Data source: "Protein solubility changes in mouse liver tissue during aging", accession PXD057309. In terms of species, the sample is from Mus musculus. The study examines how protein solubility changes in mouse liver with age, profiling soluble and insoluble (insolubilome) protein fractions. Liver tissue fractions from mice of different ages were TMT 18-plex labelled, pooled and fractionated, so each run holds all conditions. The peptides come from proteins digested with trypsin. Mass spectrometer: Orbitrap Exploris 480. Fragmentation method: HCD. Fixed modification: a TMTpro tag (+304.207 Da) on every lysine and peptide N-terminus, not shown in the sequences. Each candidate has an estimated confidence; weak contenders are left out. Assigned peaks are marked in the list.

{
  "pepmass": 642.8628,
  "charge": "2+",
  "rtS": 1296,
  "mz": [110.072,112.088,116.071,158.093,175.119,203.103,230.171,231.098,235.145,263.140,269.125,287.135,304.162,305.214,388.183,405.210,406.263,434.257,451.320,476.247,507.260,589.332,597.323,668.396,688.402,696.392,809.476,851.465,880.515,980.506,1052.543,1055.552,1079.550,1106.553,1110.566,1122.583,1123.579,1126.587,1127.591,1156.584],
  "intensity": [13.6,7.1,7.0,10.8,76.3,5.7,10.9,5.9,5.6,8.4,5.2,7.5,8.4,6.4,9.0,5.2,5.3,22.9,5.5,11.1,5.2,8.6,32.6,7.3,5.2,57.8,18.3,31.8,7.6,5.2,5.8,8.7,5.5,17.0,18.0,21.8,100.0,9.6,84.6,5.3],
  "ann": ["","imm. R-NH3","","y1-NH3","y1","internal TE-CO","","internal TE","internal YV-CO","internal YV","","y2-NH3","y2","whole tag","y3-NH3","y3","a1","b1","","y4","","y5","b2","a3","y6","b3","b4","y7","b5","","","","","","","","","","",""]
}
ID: EYVIATER [0.99]
Matched intensity: 53% | Cleavages seen: 7 of 7 | Protein match: Lactotransferrin (Ltf, P08071) | Location: 682-689